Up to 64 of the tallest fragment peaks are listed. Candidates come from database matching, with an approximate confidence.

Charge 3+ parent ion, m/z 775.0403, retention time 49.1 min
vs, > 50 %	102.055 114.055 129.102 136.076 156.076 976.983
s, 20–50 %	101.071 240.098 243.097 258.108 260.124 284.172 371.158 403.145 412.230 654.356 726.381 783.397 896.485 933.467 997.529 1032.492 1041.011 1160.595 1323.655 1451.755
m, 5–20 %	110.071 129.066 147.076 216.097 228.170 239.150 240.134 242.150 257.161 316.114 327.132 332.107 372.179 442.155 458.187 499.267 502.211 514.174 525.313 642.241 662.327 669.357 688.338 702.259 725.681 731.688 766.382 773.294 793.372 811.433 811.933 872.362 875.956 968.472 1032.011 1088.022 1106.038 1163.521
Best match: (ac)-AEQSDEAVKYYTLEEIQKH
Reliability: high
Chemical formula: C102H155N25O37 | Error: -1.1 ppm | Matched intensity: 82% | Cleavages seen: 18 of 18 | Protein: Cytochrome b5 (CYB5A, P00167) | Position in protein: 2-20 | Protein's organism: Homo sapiens
Fragment annotation:
imm. Q: 101.071
imm. E: 102.055
imm. H: 110.071
b(1): 114.055
imm. Y: 136.076
y(1): 156.076
int(QS): 216.097
int(VK): 228.170
int(EQ-18): 240.098
int(IQ): 242.150
b(2): 243.097
int(QK): 257.161
int(EQ): 258.108
y(2): 284.172
int(DEA): 316.114
int(YY): 327.132
int(SDE): 332.107
b(3): 371.158
int(LEE): 372.179
int(SDEA): 403.145
y(3): 412.230
b(4): 458.187
y(8)^2: 499.267
y(4): 525.313
y(5): 654.356
y(10)^2: 662.327
b(6): 702.259
y(11)^2: 726.381
b(7): 773.294
y(6): 783.397
y(13)^2: 811.433
y(13)^2 iso1: 811.933
b(8): 872.362
y(14)^2: 875.956
y(7): 896.485
y(15)^2: 933.467
y(16)-17^2: 968.472
y(16)^2: 976.983
y(8): 997.529
y(17)-18^2: 1032.011
y(17)-17^2: 1032.492
y(17)^2: 1041.011
y(9): 1160.595
b(10): 1163.521
y(10): 1323.655
y(11): 1451.755

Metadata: Sample species: Homo sapiens. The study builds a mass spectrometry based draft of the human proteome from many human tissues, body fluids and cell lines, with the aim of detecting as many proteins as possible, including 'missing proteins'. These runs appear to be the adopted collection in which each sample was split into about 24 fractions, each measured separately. Fragmentation = HCD.